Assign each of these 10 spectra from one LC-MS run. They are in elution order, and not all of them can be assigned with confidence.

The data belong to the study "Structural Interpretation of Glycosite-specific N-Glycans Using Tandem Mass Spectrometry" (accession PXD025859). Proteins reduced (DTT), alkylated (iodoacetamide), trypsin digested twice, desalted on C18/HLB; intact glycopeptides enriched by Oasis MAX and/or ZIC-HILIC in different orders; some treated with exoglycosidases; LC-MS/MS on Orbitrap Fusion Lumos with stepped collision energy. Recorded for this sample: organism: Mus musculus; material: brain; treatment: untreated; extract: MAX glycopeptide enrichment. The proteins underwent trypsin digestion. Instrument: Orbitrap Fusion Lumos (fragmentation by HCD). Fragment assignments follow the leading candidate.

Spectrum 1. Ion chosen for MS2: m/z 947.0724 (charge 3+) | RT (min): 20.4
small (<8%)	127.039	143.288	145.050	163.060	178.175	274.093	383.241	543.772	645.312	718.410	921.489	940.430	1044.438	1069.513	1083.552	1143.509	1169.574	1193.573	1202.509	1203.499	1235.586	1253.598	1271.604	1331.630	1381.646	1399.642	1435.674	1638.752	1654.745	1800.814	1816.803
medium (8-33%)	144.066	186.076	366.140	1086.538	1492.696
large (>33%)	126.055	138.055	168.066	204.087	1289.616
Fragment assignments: 383.241 y3 +HVK | 940.430 b9 | 138.055 ox HexNAc fragment | 144.066 ox HexNAc fragment | 168.066 ox HexNAc-2H2O | 186.076 ox HexNAc-H2O | 204.087 ox HexNAc | 366.140 ox HexHexNAc | 543.772 Y0^2 | 645.312 Y1^2 | 1086.538 Y0 | 1289.616 Y1 | 1435.674 Y1+Fuc | 1492.696 Y2 | 1638.752 Y2+Fuc | 1654.745 Y3 | 1816.803 Y4
Suggested sequence: TLNC(cam)SGAHVK carrying about 1753 Da of N-glycan of unsettled composition (90%)
Measured neutral mass: 2838.195 Da

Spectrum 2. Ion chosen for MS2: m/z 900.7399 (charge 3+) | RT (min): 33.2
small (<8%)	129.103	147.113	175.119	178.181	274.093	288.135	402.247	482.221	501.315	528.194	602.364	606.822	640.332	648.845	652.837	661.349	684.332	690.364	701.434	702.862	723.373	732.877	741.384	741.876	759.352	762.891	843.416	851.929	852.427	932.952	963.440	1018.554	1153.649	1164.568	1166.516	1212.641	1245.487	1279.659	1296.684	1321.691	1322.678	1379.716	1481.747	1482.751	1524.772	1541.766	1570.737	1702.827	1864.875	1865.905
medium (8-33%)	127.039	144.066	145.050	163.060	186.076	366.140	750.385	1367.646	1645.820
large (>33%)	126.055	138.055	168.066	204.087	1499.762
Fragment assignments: 175.119 y1 +R | 402.247 y3 +VQ | 501.315 y4 +V | 602.364 y5 +T | 701.434 y6 +V | 288.135 b2 +WT | 482.221 b4 +GH | 138.055 ox HexNAc fragment | 144.066 ox HexNAc fragment | 168.066 ox HexNAc-2H2O | 186.076 ox HexNAc-H2O | 204.087 ox HexNAc | 366.140 ox HexHexNAc | 528.194 ox Hex2HexNAc | 648.845 Y0^2 | 750.385 Y1^2 | 851.929 Y2^2 | 932.952 Y3^2 | 1296.684 Y0 | 1499.762 Y1 | 1645.820 Y1+Fuc | 852.427 Y2^2 M+1
Suggested sequence: WTGHN(HexNAc3Hex4Fuc1)VTVVQR (90%)
Formula: C111H178N22O55
Measured neutral mass: 2699.198 Da

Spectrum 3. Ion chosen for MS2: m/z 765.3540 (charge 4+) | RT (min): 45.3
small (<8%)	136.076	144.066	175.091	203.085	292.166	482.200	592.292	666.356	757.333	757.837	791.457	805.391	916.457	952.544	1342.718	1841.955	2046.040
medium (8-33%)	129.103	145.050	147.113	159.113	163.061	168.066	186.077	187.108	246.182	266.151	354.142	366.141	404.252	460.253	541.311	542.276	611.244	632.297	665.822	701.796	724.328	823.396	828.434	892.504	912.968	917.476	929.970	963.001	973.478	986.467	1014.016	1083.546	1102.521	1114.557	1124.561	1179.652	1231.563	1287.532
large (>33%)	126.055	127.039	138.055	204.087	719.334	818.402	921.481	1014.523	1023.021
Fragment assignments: 147.113 y1 +K | 159.113 y3^2 +IG | 404.252 y4 +S | 541.311 y5 +H | 791.457 y7 +HL | 892.504 y8 +T | 1179.652 y11 +SSI | 1342.718 y12 +Y | 828.434 y15^2 +AQN | 187.108 b2 +SV | 129.103 y1-H2O | 138.055 ox HexNAc fragment | 144.066 ox HexNAc fragment | 168.066 ox HexNAc-2H2O | 186.077 ox HexNAc-H2O | 204.087 ox HexNAc | 366.141 ox HexHexNAc | 921.481 Y0^2 | 1023.021 Y1^2 | 1124.561 Y2^2 | 1841.955 Y0 | 136.076 immonium Y
Suggested sequence: SVAQN(HexNAc2Hex5)YSSITHLHSIGK (90%)
Formula: C126H204N26O61
Measured neutral mass: 3057.387 Da

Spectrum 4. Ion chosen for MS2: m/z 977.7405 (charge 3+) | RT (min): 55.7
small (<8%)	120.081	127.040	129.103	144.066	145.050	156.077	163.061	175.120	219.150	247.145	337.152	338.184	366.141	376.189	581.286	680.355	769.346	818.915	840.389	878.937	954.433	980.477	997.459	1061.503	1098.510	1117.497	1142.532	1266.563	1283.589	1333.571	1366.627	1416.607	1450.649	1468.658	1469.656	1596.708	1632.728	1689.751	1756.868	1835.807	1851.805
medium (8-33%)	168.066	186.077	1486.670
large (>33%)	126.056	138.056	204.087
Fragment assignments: 175.120 y1 +R | 338.184 y2 +Y | 581.286 y4 +GW | 680.355 y5 +V | 997.459 y8 +GME | 1098.510 y9 +T | 138.056 ox HexNAc fragment | 144.066 ox HexNAc fragment | 168.066 ox HexNAc-2H2O | 186.077 ox HexNAc-H2O | 204.087 ox HexNAc | 366.141 ox HexHexNAc | 1283.589 Y0 | 1486.670 Y1 | 1632.728 Y1+Fuc | 1689.751 Y2 | 1835.807 Y2+Fuc | 1851.805 Y3
Suggested sequence: N(HexNAc5Hex3Fuc1)ATGMEVGWYR (90%)
Formula: C120H187N21O61S
Measured neutral mass: 2930.200 Da

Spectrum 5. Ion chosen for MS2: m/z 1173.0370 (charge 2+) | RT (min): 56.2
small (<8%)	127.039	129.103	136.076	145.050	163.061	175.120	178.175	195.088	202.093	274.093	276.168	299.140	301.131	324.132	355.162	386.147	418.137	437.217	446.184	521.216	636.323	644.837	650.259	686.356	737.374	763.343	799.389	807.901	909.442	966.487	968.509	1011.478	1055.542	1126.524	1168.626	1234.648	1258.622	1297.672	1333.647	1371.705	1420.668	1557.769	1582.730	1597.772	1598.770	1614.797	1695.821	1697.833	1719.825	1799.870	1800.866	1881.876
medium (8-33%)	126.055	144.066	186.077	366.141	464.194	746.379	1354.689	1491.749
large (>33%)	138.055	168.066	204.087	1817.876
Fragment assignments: 175.120 y1 +R | 276.168 y2 +T | 644.837 y11^2 | 464.194 b3 +YYH | 521.216 b4 +G | 650.259 b5 +E | 763.343 b6 +L | 1126.524 b9 +SYL | 636.323 y11-NH3^2 | 446.184 b3-H2O | 299.140 a2 | 138.055 ox HexNAc fragment | 144.066 ox HexNAc fragment | 168.066 ox HexNAc-2H2O | 186.077 ox HexNAc-H2O | 204.087 ox HexNAc | 366.141 ox HexHexNAc | 807.901 Y0^2 | 909.442 Y1^2 | 1614.797 Y0 | 1817.876 Y1 | 195.088 int. HG | 301.131 int. YH | 324.132 int. HGE | 437.217 int. HGEL | 136.076 immonium Y
Suggested sequence: YYHGELSYLNVTR with an N-glycan of about 730 Da, composition not settled (90%)
Measured neutral mass: 2344.059 Da

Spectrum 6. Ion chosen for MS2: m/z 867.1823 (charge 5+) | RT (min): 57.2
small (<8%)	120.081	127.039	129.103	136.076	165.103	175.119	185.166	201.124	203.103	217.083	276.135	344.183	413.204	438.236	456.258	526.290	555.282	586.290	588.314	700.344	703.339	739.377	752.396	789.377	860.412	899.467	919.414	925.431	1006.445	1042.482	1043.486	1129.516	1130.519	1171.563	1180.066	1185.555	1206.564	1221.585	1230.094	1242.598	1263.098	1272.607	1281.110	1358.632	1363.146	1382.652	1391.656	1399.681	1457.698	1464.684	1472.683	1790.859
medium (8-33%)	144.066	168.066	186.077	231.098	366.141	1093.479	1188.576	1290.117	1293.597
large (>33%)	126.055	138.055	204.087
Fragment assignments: 555.282 b4 | 925.431 b8 | 1171.563 b10 +FV | 1399.681 b12 +VE | 700.344 b12^2 | 1790.859 b15 +YID | 129.103 y1-H2O | 1382.652 b12-NH3 | 138.055 ox HexNAc fragment | 144.066 ox HexNAc fragment | 168.066 ox HexNAc-2H2O | 186.077 ox HexNAc-H2O | 204.087 ox HexNAc | 366.141 ox HexHexNAc | 860.412 Y1^3 | 1290.117 Y1^2 | 1363.146 Y1+Fuc^2 | 1391.656 Y2^2 | 1464.684 Y2+Fuc^2 | 1472.683 Y3^2 | 217.083 int. TD | 120.081 immonium F | 136.076 immonium Y
Suggested sequence: HNFRPGTDFVVEYIDSNHTK carrying about 1956 Da of N-glycan of unsettled composition (90%)
Measured neutral mass: 4330.875 Da

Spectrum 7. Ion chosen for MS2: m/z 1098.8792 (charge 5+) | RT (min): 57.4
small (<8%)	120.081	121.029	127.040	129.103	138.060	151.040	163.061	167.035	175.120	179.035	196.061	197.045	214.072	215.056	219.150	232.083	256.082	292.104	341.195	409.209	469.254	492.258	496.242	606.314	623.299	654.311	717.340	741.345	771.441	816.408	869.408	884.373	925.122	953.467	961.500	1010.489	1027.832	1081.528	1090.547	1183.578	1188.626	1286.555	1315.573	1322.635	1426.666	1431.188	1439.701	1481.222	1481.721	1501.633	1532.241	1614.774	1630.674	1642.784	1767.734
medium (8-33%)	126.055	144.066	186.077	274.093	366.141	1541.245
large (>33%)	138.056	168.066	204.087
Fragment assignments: 341.195 y3 +HGK | 469.254 y4 +Q | 606.314 y5 +H | 961.500 y8 +NQI | 1090.547 y9 +E | 1322.635 y11 +TM | 717.340 b6 | 816.408 b7 +V | 953.467 b8 +H | 1010.489 b9 +G | 1081.528 b10 +A | 129.103 y1-H2O | 219.150 a2 | 138.056 ox HexNAc fragment | 144.066 ox HexNAc fragment | 168.066 ox HexNAc-2H2O | 186.077 ox HexNAc-H2O | 204.087 ox HexNAc | 274.093 ox NeuAc-H2O | 292.104 ox NeuAc | 366.141 ox HexHexNAc | 1027.832 Y1^3 | 1439.701 Y0^2 | 1541.245 Y1^2 | 1642.784 Y2^2 | 120.081 immonium F
Suggested sequence: VFFGEHVHGATINFTMENQIHQHGK with an N-glycan of about 2612 Da, composition not settled (90%)
Measured neutral mass: 5489.360 Da

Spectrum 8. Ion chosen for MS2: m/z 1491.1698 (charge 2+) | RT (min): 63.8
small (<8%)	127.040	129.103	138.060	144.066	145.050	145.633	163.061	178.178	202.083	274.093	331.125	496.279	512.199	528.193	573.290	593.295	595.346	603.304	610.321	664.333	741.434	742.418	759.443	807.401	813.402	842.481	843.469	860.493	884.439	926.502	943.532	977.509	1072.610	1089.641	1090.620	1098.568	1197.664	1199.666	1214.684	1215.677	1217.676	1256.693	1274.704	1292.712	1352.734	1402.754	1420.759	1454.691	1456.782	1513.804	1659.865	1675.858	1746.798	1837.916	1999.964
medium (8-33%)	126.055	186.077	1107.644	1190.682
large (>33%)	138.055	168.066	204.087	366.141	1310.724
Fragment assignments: 496.279 y4 | 610.321 y5 +N | 759.443 b7 | 860.493 b8 +T | 129.103 y1-H2O | 593.295 y5-NH3 | 664.333 y6-NH3 | 595.346 b6-NH3 | 741.434 b7-H2O | 742.418 b7-NH3 | 842.481 b8-H2O | 843.469 b8-NH3 | 943.532 b9-H2O | 138.055 ox HexNAc fragment | 144.066 ox HexNAc fragment | 168.066 ox HexNAc-2H2O | 186.077 ox HexNAc-H2O | 204.087 ox HexNAc | 366.141 ox HexHexNAc | 512.199 ox HexHexNAcFuc | 528.193 ox Hex2HexNAc | 1107.644 Y0 | 1310.724 Y1 | 1456.782 Y1+Fuc | 1513.804 Y2 | 1659.865 Y2+Fuc | 1675.858 Y3 | 1837.916 Y4 | 1999.964 Y5
Suggested sequence: VLTLANFTTK plus an N-glycan near 1874 Da; its composition is open (90%)
Measured neutral mass: 2980.325 Da

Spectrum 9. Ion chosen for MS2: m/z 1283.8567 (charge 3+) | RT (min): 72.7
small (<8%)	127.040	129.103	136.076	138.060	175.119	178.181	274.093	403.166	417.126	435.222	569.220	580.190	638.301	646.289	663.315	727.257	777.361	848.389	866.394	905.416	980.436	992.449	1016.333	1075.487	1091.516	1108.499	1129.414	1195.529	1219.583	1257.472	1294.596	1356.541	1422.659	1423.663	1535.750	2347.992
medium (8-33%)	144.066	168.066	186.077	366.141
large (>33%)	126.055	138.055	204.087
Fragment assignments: none made
Suggested sequence: no reliable match
Measured neutral mass: 3848.548 Da

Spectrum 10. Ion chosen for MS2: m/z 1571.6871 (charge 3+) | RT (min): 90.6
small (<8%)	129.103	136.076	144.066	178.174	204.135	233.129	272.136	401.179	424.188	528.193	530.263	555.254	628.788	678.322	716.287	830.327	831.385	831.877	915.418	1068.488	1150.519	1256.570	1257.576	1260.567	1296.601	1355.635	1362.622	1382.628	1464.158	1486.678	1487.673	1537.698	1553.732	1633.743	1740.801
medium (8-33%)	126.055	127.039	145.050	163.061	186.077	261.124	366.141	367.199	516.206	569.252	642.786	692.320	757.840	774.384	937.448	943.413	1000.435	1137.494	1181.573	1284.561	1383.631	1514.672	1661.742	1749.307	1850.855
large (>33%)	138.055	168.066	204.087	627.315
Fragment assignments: none made
Suggested sequence: unknown
Measured neutral mass: 4712.039 Da